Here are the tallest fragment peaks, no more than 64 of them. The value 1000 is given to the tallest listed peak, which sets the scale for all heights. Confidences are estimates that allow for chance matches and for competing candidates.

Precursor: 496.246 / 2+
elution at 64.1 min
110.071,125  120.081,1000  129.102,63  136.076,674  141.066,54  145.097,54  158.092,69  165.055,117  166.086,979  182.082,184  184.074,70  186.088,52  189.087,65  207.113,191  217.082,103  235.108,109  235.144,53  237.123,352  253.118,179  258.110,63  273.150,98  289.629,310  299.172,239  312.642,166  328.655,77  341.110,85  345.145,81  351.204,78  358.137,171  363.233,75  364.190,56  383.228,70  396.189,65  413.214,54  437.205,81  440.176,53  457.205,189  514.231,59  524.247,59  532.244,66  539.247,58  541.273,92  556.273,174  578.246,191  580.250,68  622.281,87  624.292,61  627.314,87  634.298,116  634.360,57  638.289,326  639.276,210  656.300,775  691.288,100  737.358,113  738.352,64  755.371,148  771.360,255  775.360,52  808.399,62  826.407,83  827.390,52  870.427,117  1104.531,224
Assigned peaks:
y1 +F	166.086
y2 +A	237.123
b3 +QAV	299.172
b5 +GG	413.214
b6 +Q	541.273
b7 +D	656.300
b8 +V	755.371
b9 +A	826.407
y8-17	775.360
b5-17	396.189
b6-17	524.247
b7-18	638.289
b7-17	639.276
b8-18	737.358
b9-18	808.399
internal-GQ-28	158.092
internal-GQ	186.088
internal-GGQD	358.137
immonium F	120.081
Proposed sequence: QAVGGQDVAF
Assignment confidence: 99%
Modified residues: none | Matched intensity: 48% | Bonds covered: 6 of 9 | Protein: SH3 and PX domain-containing protein 2B (SH3PXD2B, A1X283) | Residues the ladder does not order: Q1-V3

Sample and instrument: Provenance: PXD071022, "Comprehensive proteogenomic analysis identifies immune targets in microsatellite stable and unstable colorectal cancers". The sample material stems from Homo sapiens. Conditions of this sample: material: primary tumor tissue (sigmoid colon); clinical group: colon adenocarcinoma; extract: HLA class I peptides (W6/32 immunoprecipitation). The peptides were measured without protease digestion. The mass spectrometer used for acquisition was Orbitrap Ascend.